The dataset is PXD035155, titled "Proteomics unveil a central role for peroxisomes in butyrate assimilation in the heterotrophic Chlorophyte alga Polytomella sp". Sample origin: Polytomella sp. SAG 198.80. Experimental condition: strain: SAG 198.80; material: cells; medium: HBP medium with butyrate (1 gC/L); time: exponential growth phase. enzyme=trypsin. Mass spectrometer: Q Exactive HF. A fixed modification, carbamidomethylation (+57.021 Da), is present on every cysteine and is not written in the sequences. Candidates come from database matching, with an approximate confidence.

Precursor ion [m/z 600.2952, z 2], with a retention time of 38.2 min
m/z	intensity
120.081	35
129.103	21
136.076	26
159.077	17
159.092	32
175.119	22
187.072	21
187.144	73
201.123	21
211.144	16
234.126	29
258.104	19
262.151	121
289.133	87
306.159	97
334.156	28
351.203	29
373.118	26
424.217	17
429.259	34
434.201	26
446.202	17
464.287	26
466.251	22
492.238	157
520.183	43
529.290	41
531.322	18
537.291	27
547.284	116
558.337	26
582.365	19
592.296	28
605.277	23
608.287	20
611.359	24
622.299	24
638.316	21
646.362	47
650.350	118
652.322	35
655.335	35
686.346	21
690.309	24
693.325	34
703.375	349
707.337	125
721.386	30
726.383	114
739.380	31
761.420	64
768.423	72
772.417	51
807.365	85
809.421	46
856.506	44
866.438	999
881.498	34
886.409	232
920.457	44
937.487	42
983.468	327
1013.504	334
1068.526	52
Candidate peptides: {"WFYGVIGDSR": "99%"}
PTMs: none
Formula: C57H78N14O15
Calculated mass: 1198.5771 Da
Mass error: -1.1 ppm
Share of listed intensity explained: 46%
Backbone bonds with an ion: 7 of 9
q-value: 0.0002
Precursor neutral mass: 1198.576 Da
Residues the ladder does not order: G4-V5, G7-D8
Peak assignments: y1 = 175.119 | y2 = 262.151 | y4 = 434.201 | y5 = 547.284 | y7 = 703.375 | y8 = 866.438 | y9 = 1013.504 | b2 = 334.156 | y7-NH3 = 686.346 | a2 = 306.159 | immonium F = 120.081 | immonium Y = 136.076 | immonium W = 159.092
Likely also present: TIPCDFIGFK (2+, m/z 599.30): y3 = 351.203 | y4 = 464.287 | y5 = 611.359 | y6 = 726.383 | y7 = 886.409 | y8 = 983.468